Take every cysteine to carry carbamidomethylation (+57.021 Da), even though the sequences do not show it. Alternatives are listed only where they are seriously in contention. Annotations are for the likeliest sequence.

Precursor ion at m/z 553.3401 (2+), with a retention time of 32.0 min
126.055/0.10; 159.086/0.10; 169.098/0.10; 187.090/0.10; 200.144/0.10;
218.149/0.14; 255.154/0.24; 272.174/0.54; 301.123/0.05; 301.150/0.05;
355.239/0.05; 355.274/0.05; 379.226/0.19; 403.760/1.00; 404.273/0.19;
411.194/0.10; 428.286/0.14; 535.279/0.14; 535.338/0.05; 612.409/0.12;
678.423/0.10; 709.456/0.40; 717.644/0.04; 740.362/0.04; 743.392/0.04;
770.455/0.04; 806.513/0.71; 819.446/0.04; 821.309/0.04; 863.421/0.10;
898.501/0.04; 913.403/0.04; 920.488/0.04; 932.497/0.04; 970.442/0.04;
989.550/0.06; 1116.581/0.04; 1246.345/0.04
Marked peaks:
* 218.15 = y_2 +AK
* 428.29 = y_4 +PI
* 612.41 = y_6 +AL
* 709.46 = y_7 +P
* 355.24 = y_7^2
* 806.51 = y_8 +P
* 403.76 = y_8^2
* 272.17 = a_2
* 169.10 = int(PA)
Candidate: WIPPALPIAK, probability 0.99
Modified residues: none | Error: -3.5 ppm | Bonds covered: 5 of 9 | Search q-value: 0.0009 | Protein's organism: Cicer arietinum | Neutral mass: 1104.666 Da | Order not fixed by the main ion series: W1-I2, A5-L6, P7-I8, A9-K10

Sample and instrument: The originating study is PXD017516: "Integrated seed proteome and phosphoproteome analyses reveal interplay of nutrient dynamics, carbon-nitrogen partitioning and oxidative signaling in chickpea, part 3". The origin of the sample is Cicer arietinum. Digestion enzyme: trypsin. Spectra were acquired on TripleTOF 6600.